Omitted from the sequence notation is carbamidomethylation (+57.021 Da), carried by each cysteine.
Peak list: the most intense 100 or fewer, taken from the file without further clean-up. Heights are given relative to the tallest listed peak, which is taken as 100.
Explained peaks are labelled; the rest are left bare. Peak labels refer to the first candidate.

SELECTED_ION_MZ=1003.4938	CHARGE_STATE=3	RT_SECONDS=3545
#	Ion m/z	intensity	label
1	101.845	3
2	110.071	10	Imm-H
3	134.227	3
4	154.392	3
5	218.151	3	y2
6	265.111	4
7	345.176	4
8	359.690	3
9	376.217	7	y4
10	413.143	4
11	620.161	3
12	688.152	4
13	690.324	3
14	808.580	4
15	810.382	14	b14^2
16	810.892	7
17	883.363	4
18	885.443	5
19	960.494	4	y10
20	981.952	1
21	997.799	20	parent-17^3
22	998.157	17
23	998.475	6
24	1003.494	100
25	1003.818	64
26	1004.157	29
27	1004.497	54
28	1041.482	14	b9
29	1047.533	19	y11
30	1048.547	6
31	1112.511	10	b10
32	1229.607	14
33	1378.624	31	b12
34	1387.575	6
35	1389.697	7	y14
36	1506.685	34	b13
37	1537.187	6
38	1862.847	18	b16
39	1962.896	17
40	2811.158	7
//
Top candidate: RQAEQELADAHEQLNEVSAQNASISAAK
Conf.: fairly confident, 90%
Mods: none | Precursor error: +0.0 ppm | Observed mass: 3007.460 Da | Order not shown by the fragments: R1-D9, H11-E12, N15-E16, A19-I24, S25-A26, A27-K28

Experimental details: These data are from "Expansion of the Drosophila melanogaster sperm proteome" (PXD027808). Sample: Drosophila melanogaster. Recorded for this sample: strain: w1118; material: sperm from seminal vesicles; time: 7 days old; medium: cornmeal medium. Cleavage enzyme: trypsin. MS instrument: Q Exactive.